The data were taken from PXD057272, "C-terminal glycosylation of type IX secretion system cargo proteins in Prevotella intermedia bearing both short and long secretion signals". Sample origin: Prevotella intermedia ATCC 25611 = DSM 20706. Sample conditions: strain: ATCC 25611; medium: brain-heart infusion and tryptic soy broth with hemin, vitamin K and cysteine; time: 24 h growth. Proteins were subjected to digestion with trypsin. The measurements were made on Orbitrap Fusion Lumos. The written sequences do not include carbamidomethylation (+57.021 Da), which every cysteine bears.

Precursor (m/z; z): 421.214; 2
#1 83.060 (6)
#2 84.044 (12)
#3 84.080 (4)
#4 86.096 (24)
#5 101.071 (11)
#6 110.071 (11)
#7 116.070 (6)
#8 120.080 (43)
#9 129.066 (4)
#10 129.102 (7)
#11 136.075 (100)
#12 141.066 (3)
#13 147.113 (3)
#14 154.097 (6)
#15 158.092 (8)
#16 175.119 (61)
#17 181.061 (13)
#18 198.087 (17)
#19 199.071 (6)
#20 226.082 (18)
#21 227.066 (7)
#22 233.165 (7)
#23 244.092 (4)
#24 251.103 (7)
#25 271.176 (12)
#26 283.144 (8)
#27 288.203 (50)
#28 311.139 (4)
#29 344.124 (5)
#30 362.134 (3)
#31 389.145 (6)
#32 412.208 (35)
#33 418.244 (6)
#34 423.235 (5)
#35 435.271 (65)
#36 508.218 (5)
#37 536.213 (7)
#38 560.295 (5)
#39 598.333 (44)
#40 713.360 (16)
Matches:
#1 GEGYIFR | 50%
#2 GEGYFIR | 10%
The peaks leave doubt about the order of one residue pair.
Measured neutral mass: 840.413 Da
Interpreted peaks, assuming the first:
#1 83.060 (6) unassigned
#2 84.044 (12) E-H2O immonium
#3 84.080 (4) unassigned
#4 86.096 (24) L/I immonium
#5 101.071 (11) unassigned
#6 110.071 (11) unassigned
#7 116.070 (6) unassigned
#8 120.080 (43) F immonium
#9 129.066 (4) unassigned
#10 129.102 (7) unassigned
#11 136.075 (100) Y immonium
#12 141.066 (3) unassigned
#13 147.113 (3) unassigned
#14 154.097 (6) unassigned
#15 158.092 (8) y1-NH3+
#16 175.119 (61) y1+
#17 181.061 (13) unassigned
#18 198.087 (17) unassigned
#19 199.071 (6) unassigned
#20 226.082 (18) b3-H2O+
#21 227.066 (7) unassigned
#22 233.165 (7) unassigned
#23 244.092 (4) b3+
#24 251.103 (7) unassigned
#25 271.176 (12) unassigned
#26 283.144 (8) unassigned
#27 288.203 (50) unassigned
#28 311.139 (4) unassigned
#29 344.124 (5) unassigned
#30 362.134 (3) unassigned
#31 389.145 (6) b4-H2O+
#32 412.208 (35) p-H2O++
#33 418.244 (6) y3-NH3+
#34 423.235 (5) unassigned
#35 435.271 (65) y3+
#36 508.218 (5) unassigned
#37 536.213 (7) unassigned
#38 560.295 (5) unassigned
#39 598.333 (44) y4+
#40 713.360 (16) unassigned